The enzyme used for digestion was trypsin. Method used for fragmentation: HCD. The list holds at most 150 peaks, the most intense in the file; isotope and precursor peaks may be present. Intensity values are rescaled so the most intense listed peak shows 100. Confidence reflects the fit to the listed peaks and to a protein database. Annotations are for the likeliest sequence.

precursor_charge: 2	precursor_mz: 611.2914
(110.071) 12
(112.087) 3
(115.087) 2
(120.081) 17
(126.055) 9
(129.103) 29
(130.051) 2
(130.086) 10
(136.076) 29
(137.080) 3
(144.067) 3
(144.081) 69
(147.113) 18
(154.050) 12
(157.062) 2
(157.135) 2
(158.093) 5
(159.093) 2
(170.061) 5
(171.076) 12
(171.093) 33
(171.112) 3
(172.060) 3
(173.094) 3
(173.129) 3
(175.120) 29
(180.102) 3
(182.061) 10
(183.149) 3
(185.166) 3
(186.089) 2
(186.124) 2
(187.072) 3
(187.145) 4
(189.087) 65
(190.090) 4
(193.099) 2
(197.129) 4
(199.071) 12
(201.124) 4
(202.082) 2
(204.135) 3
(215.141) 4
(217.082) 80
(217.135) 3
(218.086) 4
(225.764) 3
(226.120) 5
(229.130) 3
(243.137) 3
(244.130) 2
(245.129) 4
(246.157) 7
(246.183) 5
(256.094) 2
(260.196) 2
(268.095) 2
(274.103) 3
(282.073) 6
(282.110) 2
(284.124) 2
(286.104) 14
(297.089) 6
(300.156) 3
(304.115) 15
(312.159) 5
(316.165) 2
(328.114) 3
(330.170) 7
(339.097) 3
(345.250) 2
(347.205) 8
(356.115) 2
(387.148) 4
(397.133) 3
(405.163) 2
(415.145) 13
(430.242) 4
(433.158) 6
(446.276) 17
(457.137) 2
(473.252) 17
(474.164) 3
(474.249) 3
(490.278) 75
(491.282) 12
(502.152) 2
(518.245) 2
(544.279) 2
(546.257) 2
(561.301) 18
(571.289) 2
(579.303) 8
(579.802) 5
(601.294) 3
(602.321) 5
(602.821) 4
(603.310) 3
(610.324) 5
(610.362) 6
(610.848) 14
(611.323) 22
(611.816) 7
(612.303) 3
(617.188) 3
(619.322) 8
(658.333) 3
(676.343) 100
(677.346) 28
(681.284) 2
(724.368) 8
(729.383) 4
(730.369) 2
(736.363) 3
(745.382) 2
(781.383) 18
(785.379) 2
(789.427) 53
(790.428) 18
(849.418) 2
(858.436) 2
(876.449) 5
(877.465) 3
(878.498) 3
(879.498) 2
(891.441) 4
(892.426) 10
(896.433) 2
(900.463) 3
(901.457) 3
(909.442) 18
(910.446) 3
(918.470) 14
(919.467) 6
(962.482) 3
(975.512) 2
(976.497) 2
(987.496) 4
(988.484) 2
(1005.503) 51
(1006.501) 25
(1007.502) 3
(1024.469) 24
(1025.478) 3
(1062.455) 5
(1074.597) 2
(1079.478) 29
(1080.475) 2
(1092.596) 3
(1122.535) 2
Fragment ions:
- R-NH3 immonium, 112.09
- F immonium, 120.08
- y1-NH3, 158.09
- int LG, 171.11
- y1, 175.12
- int GE, 187.07
- a2, 189.09
- a2 13C, 190.09
- b2-H2O, 199.07
- int EL-CO, 215.14
- b2, 217.08
- int PF-CO, 217.14
- b2 13C, 218.09
- y2-NH3, 229.13
- int EL, 243.14
- int PF, 245.13
- y2, 246.16
- int GEP, 284.12
- b3-H2O, 286.10
- int ELG, 300.16
- b3, 304.12
- int PFA, 316.17
- a4, 405.16
- b4-H2O, 415.15
- b4, 433.16
- y4-NH3, 473.25
- y4, 490.28
- y4 13C, 491.28
- y5, 619.32
- y6-H2O, 658.33
- y6, 676.34
- y6 13C, 677.35
- y7, 789.43
- y7 13C, 790.43
- y8-H2O, 900.46
- y8, 918.47
- y8 13C, 919.47
- y9-H2O, 987.50
- y9-NH3, 988.48
- y9, 1005.50
- y9 13C, 1006.50
- y9 13C2, 1007.50
Shortlist:
  SESELGEPFAR	very high
Modifications: none
Molecular formula: C52H80N14O20
Calculated monoisotopic mass: 1220.5673 Da
Precursor error: +0.7 ppm
Share of listed intensity explained: 51%
Backbone bonds with an ion: 8 of 10
Order not shown by the fragments: S1-E2, P8-F9
Apparently also in the isolation window: KDVEGSLFVVK [z=2] - y1 147.11, b2 244.13, y2 246.18, y3 345.25, b7 729.38, b8 876.45, y8 878.50, b9 975.51, y10 1092.60